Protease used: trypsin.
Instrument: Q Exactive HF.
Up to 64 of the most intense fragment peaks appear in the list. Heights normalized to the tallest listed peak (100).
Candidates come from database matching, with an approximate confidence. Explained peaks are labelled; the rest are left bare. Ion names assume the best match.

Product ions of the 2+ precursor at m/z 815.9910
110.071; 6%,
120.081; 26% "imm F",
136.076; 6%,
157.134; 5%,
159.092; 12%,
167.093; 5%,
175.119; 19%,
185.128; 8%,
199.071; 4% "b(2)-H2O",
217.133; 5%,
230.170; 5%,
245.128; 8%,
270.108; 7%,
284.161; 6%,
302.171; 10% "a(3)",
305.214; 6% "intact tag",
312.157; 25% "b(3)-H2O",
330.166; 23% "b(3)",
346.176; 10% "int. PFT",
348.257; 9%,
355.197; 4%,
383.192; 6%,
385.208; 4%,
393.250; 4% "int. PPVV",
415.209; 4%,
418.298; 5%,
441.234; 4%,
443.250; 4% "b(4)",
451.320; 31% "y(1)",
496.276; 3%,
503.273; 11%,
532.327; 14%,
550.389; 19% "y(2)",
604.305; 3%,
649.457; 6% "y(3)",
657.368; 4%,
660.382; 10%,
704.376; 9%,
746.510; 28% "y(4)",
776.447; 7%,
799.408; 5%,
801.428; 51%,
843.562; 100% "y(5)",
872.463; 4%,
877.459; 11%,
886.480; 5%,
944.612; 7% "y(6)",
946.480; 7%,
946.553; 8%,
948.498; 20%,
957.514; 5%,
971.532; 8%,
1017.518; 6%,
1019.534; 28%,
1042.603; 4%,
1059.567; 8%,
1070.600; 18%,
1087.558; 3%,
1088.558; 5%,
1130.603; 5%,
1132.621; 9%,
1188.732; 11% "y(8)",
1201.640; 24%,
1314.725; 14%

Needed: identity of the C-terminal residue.
K, lysine.

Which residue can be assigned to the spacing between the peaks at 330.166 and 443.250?
Between the peaks lies a gap of 113.084, matching leucine or isoleucine (L/I), for which the residue mass is 113.084.

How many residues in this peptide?
Length: 12 residues.

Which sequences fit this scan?
1. [Acetyl]-SSILPFTPPVVK[TMTpro] (prob. 0.99)

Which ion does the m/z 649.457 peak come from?
The ion y(3) gives the peak at m/z 649.457; it corresponds to the last 3 residues (VVK), charge 1+.

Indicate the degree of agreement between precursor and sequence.
The m/z should be 815.9906 in theory, so the error is +0.5 ppm.

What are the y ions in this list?
y1, y2, y3, y4, y5, y6 and y8.